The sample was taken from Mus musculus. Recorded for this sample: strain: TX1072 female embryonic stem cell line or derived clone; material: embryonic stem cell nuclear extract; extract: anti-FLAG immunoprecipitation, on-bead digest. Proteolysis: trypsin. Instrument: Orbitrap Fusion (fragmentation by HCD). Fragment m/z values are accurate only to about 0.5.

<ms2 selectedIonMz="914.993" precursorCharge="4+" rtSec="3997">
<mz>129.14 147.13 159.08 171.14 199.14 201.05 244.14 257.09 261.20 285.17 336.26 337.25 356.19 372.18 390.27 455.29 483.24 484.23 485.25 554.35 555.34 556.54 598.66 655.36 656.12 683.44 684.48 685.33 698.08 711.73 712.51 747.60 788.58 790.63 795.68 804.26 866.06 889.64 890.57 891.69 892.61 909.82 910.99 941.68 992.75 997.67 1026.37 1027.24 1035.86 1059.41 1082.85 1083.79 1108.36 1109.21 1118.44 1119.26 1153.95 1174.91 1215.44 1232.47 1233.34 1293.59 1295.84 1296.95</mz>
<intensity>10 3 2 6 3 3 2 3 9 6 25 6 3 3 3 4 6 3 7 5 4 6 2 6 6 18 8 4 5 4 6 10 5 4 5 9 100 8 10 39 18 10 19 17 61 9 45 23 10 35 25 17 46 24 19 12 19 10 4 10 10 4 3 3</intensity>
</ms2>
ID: VVHFAEPGAGTKDLALGLVPGDRLVEINGQNVENK, confident
Mods: none
Calculated mass: 3655.9322 Da
Share of listed intensity explained: 43%
Bonds covered: 16 of 34
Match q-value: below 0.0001
Organism: Mus musculus
Precursor neutral mass: 3655.943 Da
Explained peaks: 1108.36: y32+++; 1026.37: y19++; 891.69: y16++; 336.26: b3+; 1082.85: y20++; 1153.95: y33+++; 1118.44: y21++; 683.44: b6+; 129.14: y1-H2O+; 747.60: b15++; 1232.47: y23++; 890.57: b9-H2O+; 1174.91: y22++; 997.67: y18++; 261.20: y2+; 804.26: b16++; 684.48: b6+ iso1; 483.24: b4+; 171.14: a2+; 554.35: b5+; 788.58: y7+; 390.27: y3+; 199.14: b2+; 147.13: y1+; 372.18: y3-H2O+; 244.14: y2-NH3+